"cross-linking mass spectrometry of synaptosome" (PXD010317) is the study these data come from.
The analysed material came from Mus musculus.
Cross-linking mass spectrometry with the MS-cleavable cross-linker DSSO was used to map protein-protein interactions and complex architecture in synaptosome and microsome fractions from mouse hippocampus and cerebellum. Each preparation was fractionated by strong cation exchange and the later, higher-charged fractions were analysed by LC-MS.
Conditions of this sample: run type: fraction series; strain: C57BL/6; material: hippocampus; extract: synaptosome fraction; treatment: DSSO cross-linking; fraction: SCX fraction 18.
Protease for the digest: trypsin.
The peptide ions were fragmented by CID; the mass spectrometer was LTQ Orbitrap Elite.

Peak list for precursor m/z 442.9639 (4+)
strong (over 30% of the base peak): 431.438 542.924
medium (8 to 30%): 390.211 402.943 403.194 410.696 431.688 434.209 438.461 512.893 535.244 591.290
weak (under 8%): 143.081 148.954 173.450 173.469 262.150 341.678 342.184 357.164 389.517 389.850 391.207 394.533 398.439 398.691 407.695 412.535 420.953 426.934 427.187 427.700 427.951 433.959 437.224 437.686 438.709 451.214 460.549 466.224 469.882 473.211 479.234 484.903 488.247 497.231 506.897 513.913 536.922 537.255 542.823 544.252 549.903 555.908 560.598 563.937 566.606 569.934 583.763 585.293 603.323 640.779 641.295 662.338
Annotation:
262.150 → y2 +SR
488.247 → y4 +PE
585.293 → y5 +P
341.678 → y6++ +P
591.290 → y10++
394.533 → y10+++
662.338 → y12++ +AA
484.903 → y13+++ +E
513.913 → y14+++ +S
542.924 → y15+++ +S
566.606 → y16+++ +A
143.081 → b2 +AA
544.252 → b11++
641.295 → b13++ +PP
535.244 → b11-H2O++
583.763 → b12-H2O++
438.461 → precursor-H2O++++
438.709 → precursor-NH3++++
Ranked matches:
  AASSEAAPHHQPPPESR (0.99)
Calculated monoisotopic mass: 1767.8289 Da | Error: -1.3 ppm